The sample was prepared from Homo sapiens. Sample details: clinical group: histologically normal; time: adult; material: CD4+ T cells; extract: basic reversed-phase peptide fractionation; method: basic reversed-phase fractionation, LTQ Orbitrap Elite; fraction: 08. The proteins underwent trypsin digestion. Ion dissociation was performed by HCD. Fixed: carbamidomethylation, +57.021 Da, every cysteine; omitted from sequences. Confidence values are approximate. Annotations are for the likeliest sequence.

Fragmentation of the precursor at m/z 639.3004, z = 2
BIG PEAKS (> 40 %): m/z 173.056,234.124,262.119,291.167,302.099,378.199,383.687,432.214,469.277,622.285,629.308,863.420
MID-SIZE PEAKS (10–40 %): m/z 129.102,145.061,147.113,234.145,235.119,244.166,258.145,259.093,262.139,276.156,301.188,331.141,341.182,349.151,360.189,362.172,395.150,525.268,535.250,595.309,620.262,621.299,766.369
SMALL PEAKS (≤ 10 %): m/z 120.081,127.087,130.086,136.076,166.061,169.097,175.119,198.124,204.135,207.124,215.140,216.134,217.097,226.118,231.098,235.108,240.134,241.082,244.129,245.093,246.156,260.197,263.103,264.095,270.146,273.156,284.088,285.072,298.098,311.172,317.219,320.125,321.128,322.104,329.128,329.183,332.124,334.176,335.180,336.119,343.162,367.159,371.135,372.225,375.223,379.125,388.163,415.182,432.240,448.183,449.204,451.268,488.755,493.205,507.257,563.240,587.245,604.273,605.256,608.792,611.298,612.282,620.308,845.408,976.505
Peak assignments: 173.056 b1; 863.420 y8; 469.277 y5; 432.214 y8²⁺; 629.308 y6; 302.099 b2; 383.687 y7²⁺; 129.102 y1-H2O; 235.119 int PH; 147.113 y1; 766.369 y7; 395.150 int PHC; 145.061 a1; 244.166 y2; 301.188 y3; 620.262 int PHCPAG; 563.240 int PHCPA; 207.124 int PH-CO; 130.086 y1-NH3; 488.755 y9²⁺; 226.118 int PAG; 976.505 y9; 169.097 int PA; 372.225 y4; 284.088 b2-H2O; 612.282 y6-NH3; 298.098 int HC; 415.182 b3; 329.128 int CPA
Peptide: [Carbamyl]-EELPHCPAGPK - high
Mods: carbamylation on the N-terminus
Molecular formula: C54H84N16O18S
Mass error: -0.6 ppm
Matched intensity: 49%
Bond coverage: 10 of 10
Protein: E3 ubiquitin-protein ligase MYCBP2 (MYCBP2, O75592)
Residues: 4633-4643
Protein's organism: Homo sapiens
Neutral mass: 1276.586 Da
Order not fixed by the main ion series: none